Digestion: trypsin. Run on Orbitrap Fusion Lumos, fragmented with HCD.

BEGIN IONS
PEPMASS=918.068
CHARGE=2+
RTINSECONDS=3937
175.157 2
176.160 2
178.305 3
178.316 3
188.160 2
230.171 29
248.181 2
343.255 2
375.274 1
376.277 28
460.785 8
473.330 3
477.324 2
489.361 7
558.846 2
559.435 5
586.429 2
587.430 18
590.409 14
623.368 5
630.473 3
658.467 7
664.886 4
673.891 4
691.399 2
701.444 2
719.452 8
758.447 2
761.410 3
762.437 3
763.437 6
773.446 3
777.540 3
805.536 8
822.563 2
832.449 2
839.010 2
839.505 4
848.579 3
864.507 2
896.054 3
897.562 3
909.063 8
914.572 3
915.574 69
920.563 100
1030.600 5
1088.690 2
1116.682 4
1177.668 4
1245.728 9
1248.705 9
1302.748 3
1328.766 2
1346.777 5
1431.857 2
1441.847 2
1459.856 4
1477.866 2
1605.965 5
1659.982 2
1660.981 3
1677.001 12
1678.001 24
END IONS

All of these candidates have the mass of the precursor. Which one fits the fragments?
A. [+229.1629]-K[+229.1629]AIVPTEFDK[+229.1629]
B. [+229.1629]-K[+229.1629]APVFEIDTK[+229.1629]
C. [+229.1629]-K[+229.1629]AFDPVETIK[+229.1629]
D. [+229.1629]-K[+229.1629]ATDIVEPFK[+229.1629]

Selected: C, [+229.1629]-K[+229.1629]AFDPVETIK[+229.1629]. Tally of matched b and y ions: 6 for A, 7 for B, 19 for C and 6 for D.

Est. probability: 99%
Fragment assignments:
- intact tag, 230.17
- y1, 376.28
- y2, 489.36
- b6++, 558.85
- a1, 559.44
- b1, 587.43
- y3, 590.41
- b7++, 623.37
- a2, 630.47
- b2, 658.47
- b8-H2O++, 664.89
- b8++, 673.89
- y4-H2O, 701.44
- y4, 719.45
- a3, 777.54
- b3, 805.54
- y6-H2O, 897.56
- prec-H2O++, 909.06
- y6, 915.57
- b4, 920.56
- y7, 1030.60
- a6, 1088.69
- b6, 1116.68
- y8, 1177.67
- b7, 1245.73
- y9, 1248.71
- b8-H2O, 1328.77
- b8, 1346.78
- a9, 1431.86
- b9-H2O, 1441.85
- b9, 1459.86